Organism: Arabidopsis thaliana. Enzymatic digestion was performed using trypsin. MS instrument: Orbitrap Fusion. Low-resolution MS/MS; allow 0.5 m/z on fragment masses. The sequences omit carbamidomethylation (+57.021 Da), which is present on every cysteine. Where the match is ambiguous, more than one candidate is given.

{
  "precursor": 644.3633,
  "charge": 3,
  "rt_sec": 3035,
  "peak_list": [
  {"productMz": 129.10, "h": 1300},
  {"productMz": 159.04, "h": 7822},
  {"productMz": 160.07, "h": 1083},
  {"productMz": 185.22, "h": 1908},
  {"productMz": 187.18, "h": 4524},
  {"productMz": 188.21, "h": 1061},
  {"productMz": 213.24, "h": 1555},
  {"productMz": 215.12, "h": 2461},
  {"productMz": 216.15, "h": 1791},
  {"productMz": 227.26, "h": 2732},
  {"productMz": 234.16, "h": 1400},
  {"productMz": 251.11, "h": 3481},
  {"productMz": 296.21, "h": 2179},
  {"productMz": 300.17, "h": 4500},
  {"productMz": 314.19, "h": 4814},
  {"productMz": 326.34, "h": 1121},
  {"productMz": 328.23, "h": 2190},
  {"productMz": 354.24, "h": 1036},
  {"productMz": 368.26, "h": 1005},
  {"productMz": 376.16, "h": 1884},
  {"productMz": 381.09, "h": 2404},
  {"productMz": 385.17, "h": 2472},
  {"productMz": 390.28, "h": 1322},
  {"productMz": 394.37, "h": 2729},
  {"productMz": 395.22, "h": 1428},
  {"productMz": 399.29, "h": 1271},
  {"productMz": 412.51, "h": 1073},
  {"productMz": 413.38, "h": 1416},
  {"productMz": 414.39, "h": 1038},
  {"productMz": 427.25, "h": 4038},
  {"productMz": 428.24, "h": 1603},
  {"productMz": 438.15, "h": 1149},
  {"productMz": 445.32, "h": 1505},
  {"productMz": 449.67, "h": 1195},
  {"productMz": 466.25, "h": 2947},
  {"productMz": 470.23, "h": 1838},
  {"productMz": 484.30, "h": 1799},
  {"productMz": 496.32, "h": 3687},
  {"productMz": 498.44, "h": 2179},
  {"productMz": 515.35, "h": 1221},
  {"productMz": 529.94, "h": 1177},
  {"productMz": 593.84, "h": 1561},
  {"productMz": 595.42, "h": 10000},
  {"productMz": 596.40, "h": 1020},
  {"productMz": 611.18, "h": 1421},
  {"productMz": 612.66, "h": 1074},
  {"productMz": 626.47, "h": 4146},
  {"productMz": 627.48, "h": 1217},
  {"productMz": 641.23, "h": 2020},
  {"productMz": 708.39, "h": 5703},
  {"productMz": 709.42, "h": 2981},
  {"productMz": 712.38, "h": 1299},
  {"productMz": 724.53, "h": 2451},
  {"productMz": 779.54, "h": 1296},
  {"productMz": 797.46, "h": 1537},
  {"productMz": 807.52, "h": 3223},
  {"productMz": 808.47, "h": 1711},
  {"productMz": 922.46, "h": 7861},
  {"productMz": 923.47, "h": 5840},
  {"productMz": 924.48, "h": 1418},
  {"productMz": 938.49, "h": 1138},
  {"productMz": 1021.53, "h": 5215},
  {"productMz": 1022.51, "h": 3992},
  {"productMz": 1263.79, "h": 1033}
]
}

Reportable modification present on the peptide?
No, nothing to report.

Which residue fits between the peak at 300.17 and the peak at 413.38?
The separation is 113.21, consistent with leucine or isoleucine (L/I) at residue mass 113.08.

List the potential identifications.
SVLLAPSEIVDVLVDFSK [99%]

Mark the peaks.
595.42 (y(5)), 922.46 (y(8)), 159.04 (a(2)), 923.47 (y(8)+i), 708.39 (y(6)), 1021.53 (y(9)), 187.18 (b(2)), 300.17 (b(3)), 1022.51 (y(9)+i), 496.32 (y(4)), 807.52 (y(7)), 709.42 (y(6)+i), 466.25 (b(5)-H2O), 724.53 (y(13)^2), 381.09 (y(3)), 484.30 (b(5)), 808.47 (y(7)+i), 797.46 (b(8)), 413.38 (b(4)), 234.16 (y(2)), 129.10 (y(1)-H2O), 612.66 (b(12)^2), 1263.79 (y(11)), 596.40 (y(5)+i)

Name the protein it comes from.
Multicopper oxidase LPR2 (LPR2, Q949X9), residues 335 to 352.

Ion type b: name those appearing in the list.
b2, b3, b4, b5, b8 and b12.